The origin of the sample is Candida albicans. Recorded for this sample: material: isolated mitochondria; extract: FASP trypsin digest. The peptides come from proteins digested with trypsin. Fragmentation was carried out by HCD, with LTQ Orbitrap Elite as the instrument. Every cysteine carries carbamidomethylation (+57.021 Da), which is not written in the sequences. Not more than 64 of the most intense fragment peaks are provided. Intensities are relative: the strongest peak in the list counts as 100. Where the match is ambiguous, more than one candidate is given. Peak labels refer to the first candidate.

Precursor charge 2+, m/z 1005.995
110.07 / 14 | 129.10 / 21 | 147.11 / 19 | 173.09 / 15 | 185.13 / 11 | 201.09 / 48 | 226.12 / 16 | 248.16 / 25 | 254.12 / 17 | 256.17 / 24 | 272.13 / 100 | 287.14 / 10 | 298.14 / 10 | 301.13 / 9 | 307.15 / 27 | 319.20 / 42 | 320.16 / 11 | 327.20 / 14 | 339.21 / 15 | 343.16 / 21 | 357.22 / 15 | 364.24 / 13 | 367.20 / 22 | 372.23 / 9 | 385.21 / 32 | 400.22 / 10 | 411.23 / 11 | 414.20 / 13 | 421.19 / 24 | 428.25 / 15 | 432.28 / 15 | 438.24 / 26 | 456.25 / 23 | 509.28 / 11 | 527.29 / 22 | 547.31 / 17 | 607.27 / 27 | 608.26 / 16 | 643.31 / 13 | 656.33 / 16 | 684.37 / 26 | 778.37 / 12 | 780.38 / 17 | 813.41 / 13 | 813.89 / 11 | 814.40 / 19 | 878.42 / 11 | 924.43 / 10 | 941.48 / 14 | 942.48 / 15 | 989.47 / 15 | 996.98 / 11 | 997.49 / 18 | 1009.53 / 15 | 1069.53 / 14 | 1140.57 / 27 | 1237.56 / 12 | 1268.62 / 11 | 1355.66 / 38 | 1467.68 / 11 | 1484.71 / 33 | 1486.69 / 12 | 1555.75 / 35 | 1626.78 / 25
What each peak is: 147.11 y1; 248.16 y2; 319.20 y3; 432.28 y4; 547.31 y5; 684.37 y6; 813.41 y7; 941.48 y8; 1069.53 y9; 1140.57 y10; 1268.62 y11; 1355.66 y12; 1484.71 y13; 1555.75 y14; 778.37 y14++; 1626.78 y15; 813.89 y15++; 201.09 b2; 272.13 b3; 385.21 b4; 456.25 b5; 527.29 b6; 656.33 b7; 129.10 y1-H2O; 1467.68 y13-NH3; 254.12 b3-H2O; 367.20 b4-H2O; 438.24 b5-H2O; 509.28 b6-H2O; 173.09 a2; 357.22 a4; 428.25 a5; 996.98 precursor-H2O++; 997.49 precursor-NH3++; 185.13 internal AL; 256.17 internal AAL; 287.14 internal SQA; 327.20 internal AALA; 110.07 H immonium; 942.48 y8 isotope
Leading candidate: EAALAAESQAQQEHDIATK
Conf.: high, 99%
Theoretical neutral mass: 2009.9654 Da
Matched intensity: 71%
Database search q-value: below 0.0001